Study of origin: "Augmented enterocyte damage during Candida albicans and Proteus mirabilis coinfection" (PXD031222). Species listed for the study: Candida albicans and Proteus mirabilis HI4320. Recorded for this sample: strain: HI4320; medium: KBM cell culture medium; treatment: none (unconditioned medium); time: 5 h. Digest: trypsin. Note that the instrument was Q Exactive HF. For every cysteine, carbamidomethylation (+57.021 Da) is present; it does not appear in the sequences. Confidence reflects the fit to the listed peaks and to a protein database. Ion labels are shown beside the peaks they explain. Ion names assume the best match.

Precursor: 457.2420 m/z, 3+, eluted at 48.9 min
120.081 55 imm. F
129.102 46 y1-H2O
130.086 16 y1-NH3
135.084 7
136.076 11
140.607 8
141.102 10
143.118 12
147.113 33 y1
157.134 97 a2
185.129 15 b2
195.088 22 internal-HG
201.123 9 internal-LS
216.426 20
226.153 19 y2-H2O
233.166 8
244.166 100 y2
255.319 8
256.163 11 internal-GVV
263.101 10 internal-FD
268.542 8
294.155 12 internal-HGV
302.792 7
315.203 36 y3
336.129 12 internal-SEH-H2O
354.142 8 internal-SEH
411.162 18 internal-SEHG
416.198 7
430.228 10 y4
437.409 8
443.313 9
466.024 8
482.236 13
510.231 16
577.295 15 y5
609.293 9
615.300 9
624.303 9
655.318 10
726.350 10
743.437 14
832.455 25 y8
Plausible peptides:
1. ALSEHGVVFDAPK (0.99)
Modifications: none
Mass error: +0.3 ppm
Bonds covered: 7 of 12
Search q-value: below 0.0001
Source protein: Dihydrolipoyl dehydrogenase (lpdA, B4F0Y6)
Protein's organism: Proteus mirabilis